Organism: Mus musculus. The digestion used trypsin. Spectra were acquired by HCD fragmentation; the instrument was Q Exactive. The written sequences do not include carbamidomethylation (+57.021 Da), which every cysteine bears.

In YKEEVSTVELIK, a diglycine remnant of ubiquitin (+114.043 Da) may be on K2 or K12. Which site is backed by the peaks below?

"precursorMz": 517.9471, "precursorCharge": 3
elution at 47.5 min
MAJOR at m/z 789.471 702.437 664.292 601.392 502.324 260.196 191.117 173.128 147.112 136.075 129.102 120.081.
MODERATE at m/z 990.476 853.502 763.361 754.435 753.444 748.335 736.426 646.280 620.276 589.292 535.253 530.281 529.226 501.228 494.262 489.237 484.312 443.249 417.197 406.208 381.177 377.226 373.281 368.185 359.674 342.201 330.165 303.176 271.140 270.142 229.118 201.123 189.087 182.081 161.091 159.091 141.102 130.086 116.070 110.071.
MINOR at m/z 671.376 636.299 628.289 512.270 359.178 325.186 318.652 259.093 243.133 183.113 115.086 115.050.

ion(s): b4+ at 664.292, y6+ at 702.437 and y7+ at 789.471 | fits: K2 | does not fit: K12. The residue carrying it is K2: YK(gg)EEVSTVELIK.

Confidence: 99%
Assignments: [(129.102, "y1-H2O+"), (130.086, "y1-NH3+"), (136.075, "imm. Y"), (147.112, "y1+"), (161.091, "internal ST-CO"), (173.128, "internal TV-CO"), (183.113, "internal TV-H2O"), (189.087, "internal ST"), (201.123, "internal TV"), (229.118, "internal EV"), (243.133, "internal EL"), (259.093, "internal EE"), (260.196, "y2+"), (330.165, "internal TVE"), (342.201, "internal VEL"), (373.281, "y3+"), (406.208, "b2+"), (417.197, "internal EVST"), (443.249, "internal TVEL"), (484.312, "y4-H2O+"), (501.228, "internal K(gg)EE"), (502.324, "y4+"), (512.270, "precursor-NH3+++"), (535.253, "b3+"), (601.392, "y5+"), (636.299, "a4+"), (646.280, "b4-H2O+"), (664.292, "b4+"), (702.437, "y6+"), (763.361, "b5+"), (789.471, "y7+")]